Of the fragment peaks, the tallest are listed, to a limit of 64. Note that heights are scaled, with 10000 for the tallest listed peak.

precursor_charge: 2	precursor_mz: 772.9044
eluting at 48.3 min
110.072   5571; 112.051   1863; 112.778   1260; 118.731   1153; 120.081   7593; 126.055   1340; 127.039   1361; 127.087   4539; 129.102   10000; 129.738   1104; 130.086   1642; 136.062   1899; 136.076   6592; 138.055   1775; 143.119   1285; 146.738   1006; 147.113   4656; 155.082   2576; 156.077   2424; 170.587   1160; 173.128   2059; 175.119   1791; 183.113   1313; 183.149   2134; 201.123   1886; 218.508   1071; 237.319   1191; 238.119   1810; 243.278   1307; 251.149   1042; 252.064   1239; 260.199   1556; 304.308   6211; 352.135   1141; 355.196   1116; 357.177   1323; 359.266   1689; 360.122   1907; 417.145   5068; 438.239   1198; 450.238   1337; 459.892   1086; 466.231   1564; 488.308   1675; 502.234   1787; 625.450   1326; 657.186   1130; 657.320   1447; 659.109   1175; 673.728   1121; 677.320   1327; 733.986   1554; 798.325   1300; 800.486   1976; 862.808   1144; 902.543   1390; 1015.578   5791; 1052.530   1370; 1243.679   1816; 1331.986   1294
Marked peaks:
  127.087 a2
  129.102 y1-H2O
  130.086 y1-NH3
  147.113 y1
  155.082 b2
  238.119 b3-CH4SO
  260.199 y2
  357.177 internal QEV
  359.266 y3
  360.122 internal PM[Oxidation]D
  417.145 b4
  466.231 b5-CH4SO
  488.308 y4
  800.486 y7
  1015.578 y9
Ranked matches:
1) GPM[Oxidation]DINTALQEVLK [0.98]
Elemental formula: C66H113N17O23S | Monoisotopic mass: 1543.7916 Da | Mass error: +1.7 ppm | Source protein: 40S ribosomal protein S12 (A0A913WST4) | Residues: 16-29 | Protein's organism: Exaiptasia diaphana | Neutral mass: 1543.794 Da | Termini: one end was not made by the enzyme | Stretches of unproven order: G1-P2, M3-D4, N6-T7, A8-Q10

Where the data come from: Taxon: Exaiptasia diaphana. The proteins had been digested by trypsin. Fragmentation mode: HCD.